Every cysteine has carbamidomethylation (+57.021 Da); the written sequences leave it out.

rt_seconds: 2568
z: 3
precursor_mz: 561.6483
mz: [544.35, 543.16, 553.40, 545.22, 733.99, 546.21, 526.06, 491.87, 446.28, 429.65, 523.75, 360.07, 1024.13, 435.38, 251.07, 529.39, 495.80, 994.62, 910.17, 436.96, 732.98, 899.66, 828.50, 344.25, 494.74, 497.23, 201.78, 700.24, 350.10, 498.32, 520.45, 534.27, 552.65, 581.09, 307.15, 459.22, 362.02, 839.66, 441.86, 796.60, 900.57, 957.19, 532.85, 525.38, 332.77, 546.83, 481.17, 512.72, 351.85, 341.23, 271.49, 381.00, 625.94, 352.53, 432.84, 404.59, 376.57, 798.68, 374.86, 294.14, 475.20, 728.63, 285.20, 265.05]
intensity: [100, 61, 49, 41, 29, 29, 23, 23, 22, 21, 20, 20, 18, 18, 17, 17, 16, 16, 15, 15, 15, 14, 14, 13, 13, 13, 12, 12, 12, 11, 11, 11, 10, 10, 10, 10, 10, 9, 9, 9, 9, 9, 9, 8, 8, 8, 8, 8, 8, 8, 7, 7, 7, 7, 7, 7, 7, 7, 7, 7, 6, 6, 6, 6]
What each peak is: 700.24 is y7; 625.94 is b12++; 529.39 is b5 or y10++
Top candidate: TNLISPMIIGPIGNSR (0.90)
Mods: none
Formula: C73H127N21O22S
Precursor error: +2.7 ppm
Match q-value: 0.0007
Organism: Trichococcus patagoniensis
Precursor neutral mass: 1681.923 Da
Stretches of unproven order: T1-I9, G10-I12, G13-R16

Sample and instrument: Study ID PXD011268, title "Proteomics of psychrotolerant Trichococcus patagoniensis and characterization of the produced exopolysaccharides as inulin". Material from Trichococcus patagoniensis was analysed. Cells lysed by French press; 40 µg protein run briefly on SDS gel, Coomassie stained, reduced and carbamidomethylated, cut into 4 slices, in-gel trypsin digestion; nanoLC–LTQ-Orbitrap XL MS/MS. Digestion was done with trypsin. Peptides were fragmented with CID. Fragment masses are of low resolution, good to about 0.5 m/z.